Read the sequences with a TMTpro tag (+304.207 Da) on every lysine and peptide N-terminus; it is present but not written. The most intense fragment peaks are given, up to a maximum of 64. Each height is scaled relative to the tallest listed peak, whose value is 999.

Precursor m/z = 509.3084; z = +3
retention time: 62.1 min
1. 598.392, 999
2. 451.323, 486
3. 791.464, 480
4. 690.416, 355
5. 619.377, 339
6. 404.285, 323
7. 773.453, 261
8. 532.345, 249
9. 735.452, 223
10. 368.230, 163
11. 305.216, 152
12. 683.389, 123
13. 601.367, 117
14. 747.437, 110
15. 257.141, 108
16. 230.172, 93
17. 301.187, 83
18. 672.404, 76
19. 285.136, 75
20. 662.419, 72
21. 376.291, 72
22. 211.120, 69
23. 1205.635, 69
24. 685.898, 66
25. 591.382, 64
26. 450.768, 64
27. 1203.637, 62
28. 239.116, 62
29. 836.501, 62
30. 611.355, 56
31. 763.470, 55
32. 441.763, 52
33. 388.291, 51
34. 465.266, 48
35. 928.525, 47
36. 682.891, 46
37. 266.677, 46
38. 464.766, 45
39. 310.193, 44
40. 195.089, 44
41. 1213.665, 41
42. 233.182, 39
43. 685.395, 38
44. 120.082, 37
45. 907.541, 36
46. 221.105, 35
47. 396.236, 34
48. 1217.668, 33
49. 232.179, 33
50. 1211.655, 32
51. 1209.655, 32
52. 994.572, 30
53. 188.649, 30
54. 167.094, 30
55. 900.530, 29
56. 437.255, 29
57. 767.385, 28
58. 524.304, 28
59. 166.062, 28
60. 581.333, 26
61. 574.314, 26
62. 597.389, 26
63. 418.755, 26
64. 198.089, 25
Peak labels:
451.323 y1
598.392 y2
735.452 y3
368.230 y3^2
836.501 y4
418.755 y4^2
907.541 y5
994.572 y6
404.285 b1
532.345 b2
619.377 b3
690.416 b4
791.464 b5
928.525 b6
464.766 b6^2
601.367 b3-H2O
672.404 b4-H2O
773.453 b5-H2O
376.291 a1
591.382 a3
662.419 a4
763.470 a5
900.530 a6
211.120 internal-TH-CO
221.105 internal-TH-H2O
239.116 internal-TH
257.141 internal-HF-CO
285.136 internal-HF
120.082 imm. F
305.216 cleaved tag
465.266 b6^2 isotope
Best match: VQSATHFK
Probability: 99%
Modifications: only the fixed ones; Calculated mass: 1524.8910 Da; Precursor mass error: +8.1 ppm; Bonds covered: 7 of 7; Observed mass: 1524.903 Da

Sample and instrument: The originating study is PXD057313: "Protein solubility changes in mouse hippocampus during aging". Sample origin: Mus musculus. Sample conditions: run type: fraction series; material: hippocampus; fraction: 9. Proteins were cut into peptides with trypsin. Instrument: Orbitrap Exploris 480; fragmentation: HCD.